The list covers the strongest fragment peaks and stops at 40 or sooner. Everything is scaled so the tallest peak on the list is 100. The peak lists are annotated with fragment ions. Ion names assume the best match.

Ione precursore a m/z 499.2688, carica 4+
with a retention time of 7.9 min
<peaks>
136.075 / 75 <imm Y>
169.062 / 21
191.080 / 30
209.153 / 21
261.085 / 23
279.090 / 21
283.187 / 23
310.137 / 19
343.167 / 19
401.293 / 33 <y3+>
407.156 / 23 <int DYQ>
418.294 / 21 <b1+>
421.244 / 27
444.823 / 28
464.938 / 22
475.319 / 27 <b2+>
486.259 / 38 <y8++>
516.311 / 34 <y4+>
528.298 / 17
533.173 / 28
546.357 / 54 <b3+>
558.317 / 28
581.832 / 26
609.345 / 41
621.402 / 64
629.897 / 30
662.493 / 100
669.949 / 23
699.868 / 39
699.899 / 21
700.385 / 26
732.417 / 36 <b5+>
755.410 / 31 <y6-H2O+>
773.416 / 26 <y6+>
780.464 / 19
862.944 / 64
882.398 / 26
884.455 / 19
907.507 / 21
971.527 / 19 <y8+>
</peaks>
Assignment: (+304.21)-IGAADYQPTEQDILR
How sure: 99%
Precursor mass error: +1.0 ppm; Backbone bonds with an ion: 8 of 14; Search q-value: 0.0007; Source protein: Guanine nucleotide-binding protein G(o) subunit alpha (GNAO1, P09471); Location: 163-177; Species: Homo sapiens; Neutral mass: 1993.046 Da; Residues whose order the peaks leave open: A4-D5, Y6-Q7, P8-T9, E10-Q11, I13-R15

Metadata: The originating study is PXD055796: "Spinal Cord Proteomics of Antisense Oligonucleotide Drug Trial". The sample analysed here came from Homo sapiens. Conditions of this sample: run type: fraction series; material: spinal cord tissue; extract: high-pH reversed-phase peptide fraction; fraction: 58. Digestion of the proteins employed trypsin. The spectra come from Orbitrap Astral, and fragmentation was by HCD.